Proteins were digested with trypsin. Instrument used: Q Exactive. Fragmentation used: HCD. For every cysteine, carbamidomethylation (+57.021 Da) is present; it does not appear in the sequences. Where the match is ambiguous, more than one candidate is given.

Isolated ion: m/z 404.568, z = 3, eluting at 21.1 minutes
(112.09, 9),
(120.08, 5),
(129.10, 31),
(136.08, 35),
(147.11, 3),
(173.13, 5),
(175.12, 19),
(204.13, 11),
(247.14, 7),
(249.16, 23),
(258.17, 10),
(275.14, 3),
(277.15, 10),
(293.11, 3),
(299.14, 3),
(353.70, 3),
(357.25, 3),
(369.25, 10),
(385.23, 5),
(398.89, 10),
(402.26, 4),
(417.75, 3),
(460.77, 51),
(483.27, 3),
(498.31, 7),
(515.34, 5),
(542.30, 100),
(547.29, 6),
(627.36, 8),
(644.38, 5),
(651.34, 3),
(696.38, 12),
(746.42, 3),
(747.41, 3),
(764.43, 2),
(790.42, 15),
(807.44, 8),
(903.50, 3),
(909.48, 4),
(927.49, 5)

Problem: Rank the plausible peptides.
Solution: KYLYEIARR
Reliability: 99%

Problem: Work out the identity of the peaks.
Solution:
  112.09 immonium R-NH3
  136.08 immonium Y
  175.12 y1
  249.16 internal YL-CO
  258.17 y4++
  275.14 b2-NH3
  277.15 internal YL
  293.11 internal YE
  385.23 y3-NH3
  398.89 parent-NH3+++
  402.26 y3
  460.77 y7++
  498.31 y4-NH3
  515.34 y4
  542.30 y8++
  627.36 y5-NH3
  644.38 y5
  790.42 y6-NH3
  807.44 y6
  903.50 y7-NH3

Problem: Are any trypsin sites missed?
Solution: Number missed: 2, directly after K1 and R8.

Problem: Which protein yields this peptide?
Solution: Albumin (ALB, P02768), residues 161 to 169; it is shared, with other genes numbering 1.

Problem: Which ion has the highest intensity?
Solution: m/z: 542.30 | Ion: y8++ | Description: the last 8 residues (YLYEIARR), charge 2+